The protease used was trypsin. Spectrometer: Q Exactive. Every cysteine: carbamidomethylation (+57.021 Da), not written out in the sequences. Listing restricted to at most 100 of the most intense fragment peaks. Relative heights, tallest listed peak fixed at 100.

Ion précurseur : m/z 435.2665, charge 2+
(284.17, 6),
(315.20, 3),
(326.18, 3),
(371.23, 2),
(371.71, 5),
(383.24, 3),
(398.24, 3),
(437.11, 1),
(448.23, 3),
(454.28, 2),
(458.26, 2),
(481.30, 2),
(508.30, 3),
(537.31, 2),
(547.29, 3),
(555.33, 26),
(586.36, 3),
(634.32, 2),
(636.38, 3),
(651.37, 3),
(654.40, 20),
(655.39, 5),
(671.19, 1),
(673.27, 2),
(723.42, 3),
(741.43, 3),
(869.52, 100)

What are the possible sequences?
SKVTAVHK [99%]

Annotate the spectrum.
ion	m/z
y2+	284.17
b3+	315.20
y3+	383.24
b4-H2O+	398.24
y4+	454.28
y5-H2O+	537.31
y5+	555.33
b6+	586.36
y6-H2O+	636.38
y6+	654.40
b7+	723.42
parent+	869.52

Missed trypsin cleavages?
1 left uncut: after K2.

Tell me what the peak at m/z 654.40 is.
The ion at m/z 654.40 is y6+, corresponding to the last 6 residues (VTAVHK), charge 1+.